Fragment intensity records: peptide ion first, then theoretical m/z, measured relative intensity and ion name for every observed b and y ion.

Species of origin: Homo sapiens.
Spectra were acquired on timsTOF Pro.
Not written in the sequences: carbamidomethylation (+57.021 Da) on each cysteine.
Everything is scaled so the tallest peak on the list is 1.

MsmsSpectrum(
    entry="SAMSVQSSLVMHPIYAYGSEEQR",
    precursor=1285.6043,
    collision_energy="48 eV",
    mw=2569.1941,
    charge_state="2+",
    moz=np.array([432.2201,476.2173,648.2947,705.3162,778.3400,868.3795,939.4166,1258.5918,1312.6168,1449.6757]),
    rel_int=np.array([1.00,0.60,0.90,0.48,0.29,0.52,0.26,0.62,0.60,0.24]),
    assignment=["y3","b5","y5","y6","b8","y7","y8","b12","y11","y12"]
)

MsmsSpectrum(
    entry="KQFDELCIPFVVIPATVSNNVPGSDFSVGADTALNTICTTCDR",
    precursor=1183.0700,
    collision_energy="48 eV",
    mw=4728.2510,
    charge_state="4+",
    moz=np.array([570.7422,648.2988,652.2719,689.3472,738.8814,812.3026,1034.4976,1058.9673,1137.0853,1140.4772,1179.5205,1377.6871]),
    rel_int=np.array([0.73,0.91,0.70,0.92,0.55,1.00,0.19,0.31,0.44,0.20,0.20,0.64]),
    assignment=["y9++","b5","y5","b11++","b12++","y6","b8","y19++","b20++","y9","y22++","b11"]
)

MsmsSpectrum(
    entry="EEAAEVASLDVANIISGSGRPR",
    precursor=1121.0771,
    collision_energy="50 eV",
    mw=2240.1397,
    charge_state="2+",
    moz=np.array([401.1667,530.2093,572.3263,629.2777,829.4639,1114.5262,1226.6964]),
    rel_int=np.array([1.00,0.52,0.89,0.64,0.11,0.55,0.32]),
    assignment=["b4","b5","y5","b6","y8","b11","y12"]
)

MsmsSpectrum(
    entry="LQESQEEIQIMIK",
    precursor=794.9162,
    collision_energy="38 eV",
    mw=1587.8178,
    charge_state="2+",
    moz=np.array([242.1499,371.1925,458.2245,586.2831,632.3800,957.4524,1218.6399,1347.6825]),
    rel_int=np.array([1.00,0.84,0.42,0.75,0.41,0.30,0.44,0.45]),
    assignment=["b2","b3","b4","b5","y5","b8","y10","y11"]
)